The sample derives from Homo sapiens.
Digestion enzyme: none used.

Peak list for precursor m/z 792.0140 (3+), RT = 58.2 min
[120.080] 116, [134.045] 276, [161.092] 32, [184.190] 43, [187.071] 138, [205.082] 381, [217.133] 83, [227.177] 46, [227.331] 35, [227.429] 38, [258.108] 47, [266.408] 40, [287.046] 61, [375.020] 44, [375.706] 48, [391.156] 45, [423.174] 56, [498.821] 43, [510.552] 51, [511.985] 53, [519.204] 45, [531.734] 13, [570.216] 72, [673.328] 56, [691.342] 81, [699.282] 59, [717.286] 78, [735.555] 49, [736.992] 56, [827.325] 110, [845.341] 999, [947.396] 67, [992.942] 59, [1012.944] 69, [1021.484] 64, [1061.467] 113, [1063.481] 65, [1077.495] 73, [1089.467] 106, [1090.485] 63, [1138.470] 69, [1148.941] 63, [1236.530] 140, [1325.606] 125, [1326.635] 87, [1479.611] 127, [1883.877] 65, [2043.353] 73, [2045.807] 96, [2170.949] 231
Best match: TSEDHFQPFFNEKTFGAGEAD - 90%
Modifications: none
Molecular formula: C106H144N26O37
Explained intensity: 56%
Cleavages seen: 9 of 20
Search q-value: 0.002
Source protein: Prothrombin (F2, P00735)
Position in protein: 318-338
Precursor neutral mass: 2373.020 Da
Identified fragments: imm. F = 120.080, y1 = 134.045, a2 = 161.092, y2-H2O = 187.071, y2 = 205.082, int(AGE) = 258.108, b7++ = 423.174, y6 = 519.204, b5 = 570.216, b6 = 717.286, b7-H2O = 827.325, b7 = 845.341, a9 = 1061.467, b9 = 1089.467, b10 = 1236.530, b12 = 1479.611